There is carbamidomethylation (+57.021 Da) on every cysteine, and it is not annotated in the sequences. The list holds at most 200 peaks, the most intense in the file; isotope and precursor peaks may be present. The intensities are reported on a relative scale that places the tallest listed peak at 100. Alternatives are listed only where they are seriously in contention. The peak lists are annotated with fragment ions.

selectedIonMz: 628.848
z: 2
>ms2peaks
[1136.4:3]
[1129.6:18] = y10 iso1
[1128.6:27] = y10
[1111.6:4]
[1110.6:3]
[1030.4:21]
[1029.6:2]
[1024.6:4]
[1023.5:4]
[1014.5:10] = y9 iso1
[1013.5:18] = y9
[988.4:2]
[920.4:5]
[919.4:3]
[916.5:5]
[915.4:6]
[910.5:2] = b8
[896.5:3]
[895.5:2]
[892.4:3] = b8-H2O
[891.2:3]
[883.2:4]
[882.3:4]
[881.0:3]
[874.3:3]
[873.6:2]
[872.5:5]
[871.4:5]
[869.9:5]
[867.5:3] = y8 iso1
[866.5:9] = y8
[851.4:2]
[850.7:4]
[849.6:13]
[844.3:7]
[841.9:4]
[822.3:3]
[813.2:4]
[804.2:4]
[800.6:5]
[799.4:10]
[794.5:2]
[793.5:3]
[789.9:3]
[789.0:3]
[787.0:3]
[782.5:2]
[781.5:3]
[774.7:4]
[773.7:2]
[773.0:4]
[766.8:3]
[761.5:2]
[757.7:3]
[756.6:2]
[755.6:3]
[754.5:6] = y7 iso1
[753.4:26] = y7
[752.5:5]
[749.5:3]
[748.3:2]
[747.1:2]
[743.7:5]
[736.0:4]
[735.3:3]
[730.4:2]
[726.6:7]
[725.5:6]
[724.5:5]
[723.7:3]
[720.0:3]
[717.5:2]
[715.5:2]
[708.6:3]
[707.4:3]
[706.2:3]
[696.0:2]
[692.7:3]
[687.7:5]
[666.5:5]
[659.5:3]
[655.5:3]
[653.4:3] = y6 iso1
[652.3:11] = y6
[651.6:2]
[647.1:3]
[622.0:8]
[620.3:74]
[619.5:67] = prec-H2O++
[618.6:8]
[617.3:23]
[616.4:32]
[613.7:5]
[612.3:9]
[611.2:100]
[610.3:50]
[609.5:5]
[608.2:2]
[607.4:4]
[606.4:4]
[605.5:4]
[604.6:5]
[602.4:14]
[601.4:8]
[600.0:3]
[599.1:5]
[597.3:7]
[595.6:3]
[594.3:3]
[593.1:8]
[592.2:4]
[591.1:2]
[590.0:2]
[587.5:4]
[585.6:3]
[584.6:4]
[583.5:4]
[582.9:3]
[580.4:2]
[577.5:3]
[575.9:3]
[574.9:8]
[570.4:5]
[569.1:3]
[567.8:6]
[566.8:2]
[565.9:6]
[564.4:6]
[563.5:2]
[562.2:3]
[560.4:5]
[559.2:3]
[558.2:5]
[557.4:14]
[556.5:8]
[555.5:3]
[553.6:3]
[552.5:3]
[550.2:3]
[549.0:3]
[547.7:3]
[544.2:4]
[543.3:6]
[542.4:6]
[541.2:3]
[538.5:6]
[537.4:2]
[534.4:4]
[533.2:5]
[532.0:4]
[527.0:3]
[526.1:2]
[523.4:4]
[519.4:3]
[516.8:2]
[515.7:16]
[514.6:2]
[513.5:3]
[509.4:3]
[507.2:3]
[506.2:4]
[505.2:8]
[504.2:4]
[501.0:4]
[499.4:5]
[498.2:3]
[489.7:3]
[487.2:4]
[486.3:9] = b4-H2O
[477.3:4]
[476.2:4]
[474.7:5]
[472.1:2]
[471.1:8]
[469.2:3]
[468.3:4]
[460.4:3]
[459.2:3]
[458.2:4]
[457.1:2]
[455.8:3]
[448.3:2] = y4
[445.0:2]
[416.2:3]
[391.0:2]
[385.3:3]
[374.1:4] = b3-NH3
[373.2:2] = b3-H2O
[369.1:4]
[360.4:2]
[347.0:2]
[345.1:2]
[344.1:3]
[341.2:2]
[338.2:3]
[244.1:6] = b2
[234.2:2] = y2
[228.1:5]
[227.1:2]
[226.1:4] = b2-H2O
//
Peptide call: KDFITFGTLSK - 99%
Modifications: none; Formula: C59H93N13O17; Monoisotopic mass: 1255.6812 Da; Matched intensity: 19%; Bond coverage: 8 of 10; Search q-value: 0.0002; Precursor neutral mass: 1255.681 Da; Order taken from the database: F6-G7, S10-K11

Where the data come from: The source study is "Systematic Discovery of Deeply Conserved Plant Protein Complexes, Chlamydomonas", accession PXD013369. In terms of species, the sample is from Chlamydomonas reinhardtii. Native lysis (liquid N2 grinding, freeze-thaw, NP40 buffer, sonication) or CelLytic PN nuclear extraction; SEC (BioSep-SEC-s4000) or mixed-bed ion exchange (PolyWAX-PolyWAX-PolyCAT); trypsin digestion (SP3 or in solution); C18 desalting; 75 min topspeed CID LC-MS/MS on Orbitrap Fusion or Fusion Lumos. Recorded for this sample: run type: fraction series; strain: UTEX 2337 (cell wall-less); material: whole cells; extract: nuclear extract (CelLytic PN kit); method: size exclusion fractionation (BioSep-SEC-s4000), Orbitrap Fusion; fraction: 14. Proteolysis: trypsin. Fragments were measured at unit resolution, so match them within 0.5 m/z.